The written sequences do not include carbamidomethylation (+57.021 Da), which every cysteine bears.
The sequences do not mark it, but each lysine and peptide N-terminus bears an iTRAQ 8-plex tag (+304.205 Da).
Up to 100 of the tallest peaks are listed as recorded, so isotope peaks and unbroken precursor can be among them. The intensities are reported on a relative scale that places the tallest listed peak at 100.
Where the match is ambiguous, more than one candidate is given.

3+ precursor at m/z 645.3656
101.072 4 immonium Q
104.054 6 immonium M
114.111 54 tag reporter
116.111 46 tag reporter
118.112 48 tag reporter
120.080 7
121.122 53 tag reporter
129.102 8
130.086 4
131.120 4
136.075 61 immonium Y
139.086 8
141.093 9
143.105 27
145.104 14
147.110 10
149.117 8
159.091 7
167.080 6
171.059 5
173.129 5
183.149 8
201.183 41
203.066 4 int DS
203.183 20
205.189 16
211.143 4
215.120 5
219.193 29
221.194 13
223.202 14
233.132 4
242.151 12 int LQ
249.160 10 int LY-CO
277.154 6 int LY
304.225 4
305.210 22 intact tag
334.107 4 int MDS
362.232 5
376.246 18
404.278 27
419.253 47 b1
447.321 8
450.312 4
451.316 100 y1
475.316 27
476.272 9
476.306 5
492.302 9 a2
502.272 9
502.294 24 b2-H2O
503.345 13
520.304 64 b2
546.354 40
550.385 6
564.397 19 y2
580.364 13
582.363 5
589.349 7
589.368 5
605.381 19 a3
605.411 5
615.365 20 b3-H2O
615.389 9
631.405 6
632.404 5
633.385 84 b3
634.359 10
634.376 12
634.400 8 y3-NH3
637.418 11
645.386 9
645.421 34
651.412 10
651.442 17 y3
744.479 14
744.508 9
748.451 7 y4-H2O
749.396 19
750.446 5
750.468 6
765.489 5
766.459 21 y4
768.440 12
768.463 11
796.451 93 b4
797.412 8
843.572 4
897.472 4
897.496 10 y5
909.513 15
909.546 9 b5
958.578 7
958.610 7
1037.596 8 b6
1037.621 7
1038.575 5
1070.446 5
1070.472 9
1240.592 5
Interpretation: NTLYLQMDSLK
ID confidence: 0.98
Molecular formula: C72[13C]14H144N20[15N]2O25S
Theoretical neutral mass: 1933.0804 Da
Intensity explained: 54%
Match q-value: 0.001
Order not shown by the fragments: none

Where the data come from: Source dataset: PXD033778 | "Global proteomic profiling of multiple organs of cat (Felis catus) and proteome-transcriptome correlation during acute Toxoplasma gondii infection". The biological source of the sample is Felis catus. Conditions of this sample: time: 7 days post-infection. Proteins were subjected to digestion with trypsin. The spectra were recorded on TripleTOF 5600.